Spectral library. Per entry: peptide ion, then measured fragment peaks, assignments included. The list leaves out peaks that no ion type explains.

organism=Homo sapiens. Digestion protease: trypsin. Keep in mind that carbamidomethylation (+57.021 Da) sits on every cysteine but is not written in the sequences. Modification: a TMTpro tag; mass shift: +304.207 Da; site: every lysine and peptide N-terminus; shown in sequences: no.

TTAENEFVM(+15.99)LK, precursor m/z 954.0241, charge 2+
(305.213 4258) [cleaved tag]
(378.266 1030) [a1]
(391.161 848) [NEF internal]
(406.261 3809) [b1]
(451.319 6982) [y1]
(489.298 1163) [b2-H2O]
(507.309 3030) [b2]
(550.352 855) [a3]
(560.335 882) [b3-H2O]
(564.403 3062) [y2]
(578.346 2257) [b3]
(647.440 5645) [y3-CH4SO]
(707.387 3567) [b4]
(711.439 1121) [y3]
(746.509 1816) [y4-CH4SO]
(821.431 2769) [b5]
(922.478 1387) [a6]
(950.473 10000) [b6]
(1069.545 2113) [a7]
(1070.549 2286) [a7+i]
(1097.540 7554) [b7]
(1168.613 2194) [a8]
(1179.590 802) [b8-NH3]
(1196.608 4248) [b8]
(1197.611 4639) [b8+i]
(1279.644 2529) [b9-CH4SO]
Match confidence: 99%

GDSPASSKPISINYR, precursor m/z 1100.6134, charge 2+
(175.118 1154) [y1]
(228.134 1138) [IN internal]
(305.214 1917) [cleaved tag]
(338.181 821) [y2]
(362.235 674) [b1]
(435.197 649) [y3-NH3]
(452.224 677) [y3]
(477.262 4282) [b2]
(536.299 696) [a3]
(564.293 1678) [b3]
(565.310 585) [y4]
(652.341 1545) [y5]
(732.385 1229) [b5]
(775.461 831) [PASSK internal]
(818.966 878) [y12²⁺]
(819.414 776) [b6]
(845.449 596) [y7-NH3]
(862.479 6255) [y7]
(1277.753 716) [y8-NH3]
(1294.778 1022) [y8]
(1364.783 682) [y9-NH3]
(1381.806 1093) [y9]
(1468.840 1025) [y10]
(1469.844 1096) [y10+i]
(1539.871 773) [y11]
(1636.930 3755) [y12]
(1705.952 1312) [y13-H2O]
(1706.947 1761) [y13-NH3]
(1723.961 8579) [y13]
(1724.963 10000) [y13+i]
(1838.980 714) [y14]
Match confidence: 99%

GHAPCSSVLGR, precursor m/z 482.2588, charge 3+
(157.108 174) [y1-H2O]
(158.092 1246) [y1-NH3]
(171.112 194) [LG internal]
(175.118 2949) [y1]
(185.164 178) [VL-CO internal]
(187.107 176) [SV internal]
(209.103 279) [HA internal]
(213.159 180) [VL internal]
(215.113 678) [y2-NH3]
(230.095 1652) [PC-CO internal]
(232.140 675) [y2]
(248.069 286) [CS internal]
(250.150 4170) [b2²⁺]
(256.128 637) [SSV-H2O internal]
(258.090 1360) [PC internal]
(274.139 377) [SSV internal]
(285.669 718) [b3²⁺]
(305.214 638) [cleaved tag]
(317.091 663) [CSS-H2O internal]
(328.197 611) [y3-NH3]
(334.241 529) [a1]
(335.101 377) [CSS internal]
(345.122 628) [PCS internal]
(345.224 1085) [y3]
(362.235 10000) [b1]
(416.159 522) [APCS internal]
(432.154 397) [PCSS internal]
(434.169 220) [CSSV internal]
(438.223 443) [y8²⁺]
(438.725 453) [y8²⁺+i]
(444.292 612) [y4]
(471.299 3501) [a2]
(499.294 7153) [b2]
(531.222 266) [PCSSV internal]
(531.324 1799) [y5]
(542.336 1370) [a3]
(570.331 2625) [b3]
(600.345 437) [y6-H2O]
(618.356 5659) [y6]
(760.376 334) [y7-H2O]
(761.362 549) [y7-NH3]
(778.387 8301) [y7]
(857.429 319) [y8-H2O]
(875.439 6392) [y8]
(946.476 1199) [y9]
Match confidence: 99%